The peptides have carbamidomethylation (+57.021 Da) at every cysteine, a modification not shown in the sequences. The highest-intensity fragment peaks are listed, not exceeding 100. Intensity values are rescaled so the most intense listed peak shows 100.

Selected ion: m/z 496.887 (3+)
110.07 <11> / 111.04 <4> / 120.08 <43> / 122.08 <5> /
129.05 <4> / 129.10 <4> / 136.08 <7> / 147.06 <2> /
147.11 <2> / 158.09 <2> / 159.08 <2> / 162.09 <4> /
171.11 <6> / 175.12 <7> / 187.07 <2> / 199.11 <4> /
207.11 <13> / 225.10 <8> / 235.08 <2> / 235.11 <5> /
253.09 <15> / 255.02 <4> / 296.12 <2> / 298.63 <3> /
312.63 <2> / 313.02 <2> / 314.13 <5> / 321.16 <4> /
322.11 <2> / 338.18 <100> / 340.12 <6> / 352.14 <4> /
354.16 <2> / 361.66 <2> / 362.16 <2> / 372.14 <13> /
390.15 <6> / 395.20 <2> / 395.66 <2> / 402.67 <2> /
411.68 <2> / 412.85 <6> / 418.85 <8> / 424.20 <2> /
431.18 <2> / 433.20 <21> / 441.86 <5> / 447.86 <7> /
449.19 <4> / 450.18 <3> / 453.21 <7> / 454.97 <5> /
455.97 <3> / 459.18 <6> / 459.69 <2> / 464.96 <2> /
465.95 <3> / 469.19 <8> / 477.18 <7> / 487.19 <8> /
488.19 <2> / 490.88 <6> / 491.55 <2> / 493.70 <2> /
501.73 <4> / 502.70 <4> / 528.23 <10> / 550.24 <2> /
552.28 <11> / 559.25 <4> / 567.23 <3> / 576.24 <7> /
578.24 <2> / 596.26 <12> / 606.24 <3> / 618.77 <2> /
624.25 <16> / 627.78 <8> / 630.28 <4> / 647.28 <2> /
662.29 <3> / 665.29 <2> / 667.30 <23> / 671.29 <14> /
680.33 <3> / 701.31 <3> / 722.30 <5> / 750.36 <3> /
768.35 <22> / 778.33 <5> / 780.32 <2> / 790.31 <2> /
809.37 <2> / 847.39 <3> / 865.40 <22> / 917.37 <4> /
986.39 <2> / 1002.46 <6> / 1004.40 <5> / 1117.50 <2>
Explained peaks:
y1 +R: 175.12
y2 +Y: 338.18
y3 +D: 453.21
y4 +V: 552.28
y5 +D: 667.30
y6 +T: 768.35
y7 +P: 865.40
y7^2: 433.20
y8 +H: 1002.46
y8^2: 501.73
y9 +D: 1117.50
y9^2: 559.25
y10^2 +H: 627.78
y10^3: 418.85
y11^2 +S: 671.29
y11^3: 447.86
b2 +FS: 235.11
b4 +HD: 487.19
b5 +H: 624.25
b5^2: 312.63
b7^2 +PT: 411.68
b8^2 +D: 469.19
b10^2 +VD: 576.24
y1-NH3: 158.09
y2-NH3: 321.16
y7-H2O: 847.39
y7-H2O^2: 424.20
y9-H2O^2: 550.24
y10-H2O^2: 618.77
y11-H2O^2: 662.29
b3-H2O: 354.16
b5-H2O: 606.24
b7-H2O^2: 402.67
b10-H2O^2: 567.23
a2: 207.11
a5: 596.26
prec-H2O^3: 490.88
int(PT-CO): 171.11
int(PT): 199.11
int(SH): 225.10
int(HD): 253.09
int(PTD-H2O): 296.12
int(PTD): 314.13
int(SHD-H2O): 322.11
int(SHD): 340.12
int(HDH): 390.15
int(SHDH): 477.18
int(PTDVD): 528.23
imm. H: 110.07
imm. F: 120.08
imm. Y: 136.08
Best match: FSHDHPTDVDYR (99%)
Modified residues: none
Molecular formula: C65H89N19O22
Share of listed intensity explained: 76%
Backbone bonds with an ion: 11 of 11
Protein match: Pescadillo homolog (PES1, O00541)
Protein positions: 207-218
Organism: Homo sapiens
Measured neutral mass: 1487.639 Da
Order not shown by the fragments: none

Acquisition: The sample is from Homo sapiens. The method of fragmentation was HCD.